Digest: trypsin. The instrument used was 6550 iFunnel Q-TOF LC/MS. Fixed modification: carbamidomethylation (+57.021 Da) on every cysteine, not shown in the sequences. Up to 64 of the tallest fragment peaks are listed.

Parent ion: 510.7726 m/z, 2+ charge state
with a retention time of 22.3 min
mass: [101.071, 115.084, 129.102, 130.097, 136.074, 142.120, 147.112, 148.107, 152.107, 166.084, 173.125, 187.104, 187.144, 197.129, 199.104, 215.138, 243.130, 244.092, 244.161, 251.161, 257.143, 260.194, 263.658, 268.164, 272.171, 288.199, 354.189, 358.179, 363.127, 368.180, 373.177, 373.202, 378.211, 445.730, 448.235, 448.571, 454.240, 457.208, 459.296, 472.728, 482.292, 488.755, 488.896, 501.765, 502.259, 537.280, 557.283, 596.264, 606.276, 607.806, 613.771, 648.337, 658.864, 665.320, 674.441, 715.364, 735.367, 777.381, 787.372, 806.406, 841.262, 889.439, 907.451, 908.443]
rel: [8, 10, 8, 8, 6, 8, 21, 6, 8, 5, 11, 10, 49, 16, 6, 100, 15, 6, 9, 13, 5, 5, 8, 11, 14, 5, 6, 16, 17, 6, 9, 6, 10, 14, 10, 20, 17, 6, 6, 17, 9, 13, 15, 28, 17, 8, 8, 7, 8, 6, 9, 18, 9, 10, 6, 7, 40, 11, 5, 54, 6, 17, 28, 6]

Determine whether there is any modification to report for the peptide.
None to report.

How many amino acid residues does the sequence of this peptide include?
Peptide length = 9 residues.

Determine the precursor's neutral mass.
(m/z − 1.00728) × 2 = 1019.531 Da.

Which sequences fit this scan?
ITASLCDLK (confidence 0.99)

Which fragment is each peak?
| m/z | ion |
|---|---|
| 147.112 | y1 |
| 260.194 | y2 |
| 648.337 | y5 |
| 735.367 | y6 |
| 368.180 | y6++ |
| 806.406 | y7 |
| 907.451 | y8 |
| 215.138 | b2 |
| 373.202 | b4 |
| 129.102 | y1-H2O |
| 889.439 | y8-H2O |
| 197.129 | b2-H2O |
| 268.164 | b3-H2O |
| 187.144 | a2 |
| 501.765 | precursor-H2O++ |
| 502.259 | precursor-NH3++ |